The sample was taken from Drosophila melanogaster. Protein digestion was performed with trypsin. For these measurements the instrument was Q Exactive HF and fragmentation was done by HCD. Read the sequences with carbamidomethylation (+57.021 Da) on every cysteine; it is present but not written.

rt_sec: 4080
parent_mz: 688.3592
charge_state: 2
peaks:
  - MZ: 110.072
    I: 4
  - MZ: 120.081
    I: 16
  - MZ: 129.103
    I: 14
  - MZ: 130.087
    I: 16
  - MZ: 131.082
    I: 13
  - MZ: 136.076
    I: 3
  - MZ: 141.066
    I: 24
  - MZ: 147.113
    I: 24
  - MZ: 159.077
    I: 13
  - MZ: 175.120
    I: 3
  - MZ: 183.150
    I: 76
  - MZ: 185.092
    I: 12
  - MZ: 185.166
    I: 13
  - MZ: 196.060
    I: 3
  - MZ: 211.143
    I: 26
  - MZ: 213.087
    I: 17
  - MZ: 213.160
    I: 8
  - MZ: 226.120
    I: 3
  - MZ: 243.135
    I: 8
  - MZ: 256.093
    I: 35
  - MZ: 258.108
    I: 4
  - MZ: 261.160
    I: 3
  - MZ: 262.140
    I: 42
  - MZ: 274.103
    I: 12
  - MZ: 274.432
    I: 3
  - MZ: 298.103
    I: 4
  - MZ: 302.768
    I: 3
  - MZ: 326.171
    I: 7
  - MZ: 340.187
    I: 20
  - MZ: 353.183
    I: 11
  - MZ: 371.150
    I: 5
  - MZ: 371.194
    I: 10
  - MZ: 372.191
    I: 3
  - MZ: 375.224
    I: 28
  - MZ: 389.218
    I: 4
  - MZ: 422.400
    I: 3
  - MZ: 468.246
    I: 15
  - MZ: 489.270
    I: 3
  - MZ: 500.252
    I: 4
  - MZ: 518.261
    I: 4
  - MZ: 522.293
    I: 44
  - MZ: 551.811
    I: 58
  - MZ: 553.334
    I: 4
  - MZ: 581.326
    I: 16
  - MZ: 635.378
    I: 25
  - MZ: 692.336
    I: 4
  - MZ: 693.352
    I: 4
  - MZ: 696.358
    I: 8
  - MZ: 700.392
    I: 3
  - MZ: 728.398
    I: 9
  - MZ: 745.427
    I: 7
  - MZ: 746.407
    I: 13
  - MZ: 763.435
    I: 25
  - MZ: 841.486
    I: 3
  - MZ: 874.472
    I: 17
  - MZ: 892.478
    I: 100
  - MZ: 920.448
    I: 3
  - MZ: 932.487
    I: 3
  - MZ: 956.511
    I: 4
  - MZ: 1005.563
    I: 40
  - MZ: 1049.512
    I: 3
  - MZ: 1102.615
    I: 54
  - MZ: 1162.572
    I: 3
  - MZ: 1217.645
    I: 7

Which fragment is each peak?
y1 +K 147.113, y2 +D 262.140, y3 +L 375.224, y4 +F 522.293, y5 +L 635.378, y6 +Q 763.435, y7 +Q(deam) 892.478, y8 +I 1005.563, y9 +P 1102.615, y9++ 551.811, y10 +D 1217.645, b2 +AS 159.077, b3 +D 274.103, y1-H2O 129.103, y1-NH3 130.087, y6-H2O 745.427, y6-NH3 746.407, y7-H2O 874.472, b2-H2O 141.066, b3-H2O 256.093, a2 131.082, int PI-CO 183.150, int DP-CO 185.092, int PI 211.143, int DP 213.087, int IQ(deam) 243.135, int Q(deam)Q 258.108, int LF 261.160, int DPI 326.171, int PIQ(deam) 340.187, int IQ(deam)Q 371.194, int QLF 389.218, int PIQ(deam)Q 468.246, int LFLD 489.270, int Q(deam)QLF 518.261, int PIQ(deam)QL 581.326, int PIQ(deam)QLF 728.398, imm. F 120.081

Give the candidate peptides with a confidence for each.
{"ASDPIQ(deam)QLFLDK": 0.99}

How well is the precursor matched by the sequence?
The calculated m/z is 688.3588, so the error is +0.5 ppm.

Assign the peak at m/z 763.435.
The ion at m/z 763.435 is y6, corresponding to the last 6 residues (QLFLDK), charge 1+.

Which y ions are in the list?
y1, y2, y3, y4, y5, y6, y7, y8, y9 and y10.

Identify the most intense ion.
That's y7 at m/z 892.478, in other words the last 7 residues (QQLFLDK), charge 1+.